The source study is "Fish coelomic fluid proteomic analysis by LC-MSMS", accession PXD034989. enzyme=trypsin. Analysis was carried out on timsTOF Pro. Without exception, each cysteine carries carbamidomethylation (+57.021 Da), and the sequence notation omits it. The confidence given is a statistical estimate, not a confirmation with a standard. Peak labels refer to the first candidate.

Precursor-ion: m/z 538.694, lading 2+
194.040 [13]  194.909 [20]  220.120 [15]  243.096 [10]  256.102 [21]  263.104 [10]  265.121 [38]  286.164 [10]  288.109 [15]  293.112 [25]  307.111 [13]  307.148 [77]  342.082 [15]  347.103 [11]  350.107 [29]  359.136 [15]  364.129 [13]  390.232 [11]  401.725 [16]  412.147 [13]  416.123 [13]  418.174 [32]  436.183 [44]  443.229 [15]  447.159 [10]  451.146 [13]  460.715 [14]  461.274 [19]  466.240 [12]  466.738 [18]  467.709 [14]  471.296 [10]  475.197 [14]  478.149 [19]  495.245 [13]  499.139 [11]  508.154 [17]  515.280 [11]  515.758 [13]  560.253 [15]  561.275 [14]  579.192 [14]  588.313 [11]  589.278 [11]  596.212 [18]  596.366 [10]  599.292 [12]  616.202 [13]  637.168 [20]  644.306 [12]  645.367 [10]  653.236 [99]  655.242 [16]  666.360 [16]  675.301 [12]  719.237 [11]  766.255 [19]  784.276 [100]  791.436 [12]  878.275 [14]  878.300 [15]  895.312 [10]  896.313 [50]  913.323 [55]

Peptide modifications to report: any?
No modification to report.

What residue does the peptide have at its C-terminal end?
K (lysine).

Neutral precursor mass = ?
1075.373 Da, where the mass equals 2 times (m/z − 1.00728).

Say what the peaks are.
307.148 (y2 +CK), 436.183 (y3 +E), 596.212 (y4 +C), 653.236 (y5 +G), 784.276 (y6 +M), 913.323 (y7 +E), 293.112 (b2 +YE), 418.174 (y3-H2O), 579.192 (y4-NH3), 766.255 (y6-H2O), 895.312 (y7-H2O), 265.121 (a2), 347.103 (int GCE)

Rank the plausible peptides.
YEMGCECK - 0.99

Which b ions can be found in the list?
b2.

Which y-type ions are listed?
y2, y3, y4, y5, y6 and y7.